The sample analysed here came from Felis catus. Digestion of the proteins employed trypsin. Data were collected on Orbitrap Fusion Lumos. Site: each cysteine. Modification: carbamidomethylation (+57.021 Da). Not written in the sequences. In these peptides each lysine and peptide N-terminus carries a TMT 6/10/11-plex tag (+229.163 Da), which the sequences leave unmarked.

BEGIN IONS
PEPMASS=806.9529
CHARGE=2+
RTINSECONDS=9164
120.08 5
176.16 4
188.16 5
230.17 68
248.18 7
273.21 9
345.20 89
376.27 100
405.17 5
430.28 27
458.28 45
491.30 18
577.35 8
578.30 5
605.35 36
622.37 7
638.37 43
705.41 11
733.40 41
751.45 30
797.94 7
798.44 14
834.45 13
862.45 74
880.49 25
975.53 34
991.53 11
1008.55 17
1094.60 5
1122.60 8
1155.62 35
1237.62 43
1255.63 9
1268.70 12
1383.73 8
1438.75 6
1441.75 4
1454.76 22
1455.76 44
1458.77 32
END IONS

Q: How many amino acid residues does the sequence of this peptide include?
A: It contains 9 residues.

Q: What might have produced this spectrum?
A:
- DIFQEIFDK (99%)

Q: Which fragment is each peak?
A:
mz,ion
376.27,y1
491.30,y2
638.37,y3
751.45,y4
880.49,y5
1008.55,y6
1155.62,y7
1268.70,y8
345.20,b1
458.28,b2
605.35,b3
733.40,b4
862.45,b5
975.53,b6
1122.60,b7
1237.62,b8
991.53,y6-NH3
430.28,a2
577.35,a3
705.41,a4
834.45,a5
1094.60,a7
797.94,prec-H2O²⁺
798.44,prec-NH3²⁺
405.17,int FQE
120.08,immonium F
230.17,cleaved tag

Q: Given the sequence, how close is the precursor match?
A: theoretical_mz=806.9530; error=-0.1 ppm.

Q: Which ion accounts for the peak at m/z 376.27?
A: m/z 376.27, ion y1, the last residue (K), charge 1+.

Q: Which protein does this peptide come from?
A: Isocitrate dehydrogenase [NADP] (IDH2, A0ABI7YM89), residues 264 to 272.

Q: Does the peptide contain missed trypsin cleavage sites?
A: There are none.